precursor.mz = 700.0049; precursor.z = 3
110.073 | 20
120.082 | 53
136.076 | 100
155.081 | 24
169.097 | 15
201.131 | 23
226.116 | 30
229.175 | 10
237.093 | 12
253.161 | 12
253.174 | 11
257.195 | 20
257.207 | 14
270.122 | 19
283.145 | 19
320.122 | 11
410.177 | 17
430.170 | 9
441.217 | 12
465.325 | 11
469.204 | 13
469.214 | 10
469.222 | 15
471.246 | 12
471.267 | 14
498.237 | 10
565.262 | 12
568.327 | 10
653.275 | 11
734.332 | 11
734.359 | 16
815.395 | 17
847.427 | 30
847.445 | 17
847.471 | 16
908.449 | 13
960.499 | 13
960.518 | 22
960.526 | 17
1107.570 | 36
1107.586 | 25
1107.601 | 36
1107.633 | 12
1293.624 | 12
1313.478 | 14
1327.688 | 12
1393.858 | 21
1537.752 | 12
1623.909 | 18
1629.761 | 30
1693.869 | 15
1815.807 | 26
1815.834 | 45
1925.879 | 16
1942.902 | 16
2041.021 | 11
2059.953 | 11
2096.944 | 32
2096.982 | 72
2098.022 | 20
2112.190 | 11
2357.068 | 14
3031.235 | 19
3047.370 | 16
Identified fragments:
* 734.359 = y6
* 847.445 = y7 +I
* 960.526 = y8 +L
* 1107.601 = y9 +F
* 1327.688 = y11 +GY
* 1629.761 = y14 +GMN
* 815.395 = y14^2
* 1815.834 = y15 +W
* 908.449 = y15^2
* 155.081 = b2 +GP
* 283.145 = b3 +Q
* 469.222 = b4 +W
* 1925.879 = y16-18
* 471.267 = ERGK internal
* 120.082 = F immonium
* 136.076 = Y immonium
Peptide matches: {"GPQWGMNGYFLIERGKNM": "fairly confident"}
Mods: none
Elemental formula: C94H140N26O25S2
Theoretical neutral mass: 2096.9924 Da
Bond coverage: 8 of 17
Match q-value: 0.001
Protein: Pro-cathepsin H (CTSH, P09668)
Position in protein: 304-321
Residues whose order the peaks leave open: G1-P2, G5-N7, G8-Y9, E13-M18

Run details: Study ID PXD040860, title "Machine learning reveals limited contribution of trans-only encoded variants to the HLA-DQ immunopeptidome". Source species: Homo sapiens. Recorded for this sample: run type: fraction series; strain: IHW09061; material: HLA-homozygous B lymphoblastoid cells; medium: RPMI with 15% fetal bovine serum and sodium pyruvate; extract: HLA-DQ-bound peptides (SPVL3 antibody affinity eluate); fraction: RP-HPLC fraction 24. The peptides went into the measurement without being digested by a protease. Acquisition instrument: TripleTOF 5600.